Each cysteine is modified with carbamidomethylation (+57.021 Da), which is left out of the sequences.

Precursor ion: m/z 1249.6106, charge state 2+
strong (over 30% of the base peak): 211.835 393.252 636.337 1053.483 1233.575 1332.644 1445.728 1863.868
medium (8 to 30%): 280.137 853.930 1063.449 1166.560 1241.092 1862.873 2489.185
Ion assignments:
m/z 393.252: y3
m/z 636.337: y5
m/z 853.930: y16(2+)
m/z 1053.483: y10
m/z 1063.449: b9
m/z 1166.560: y11
m/z 1233.575: b11
m/z 1241.092: precursor-NH3(2+)
m/z 1332.644: b12
m/z 1445.728: b13
m/z 1862.873: b18
m/z 1863.868: b18 isotope
Potential peptides:
1. LASEFEDRDAVVLGGSTDNEFVK (prob. 90%)
Chemical formula: C108H168N28O40; Intensity explained: 83%; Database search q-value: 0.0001; Taxon: Brucella abortus; Order not shown by the fragments: L1-D7, R8-D9, A10-V11, G14-D18, N19-E20, F21-K23

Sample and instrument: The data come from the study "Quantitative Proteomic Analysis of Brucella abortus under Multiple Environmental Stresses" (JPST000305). The sample analysed here came from Brucella abortus. Sample details: strain: 104-M; material: cells. Digest: trypsin. The data come from Q Exactive.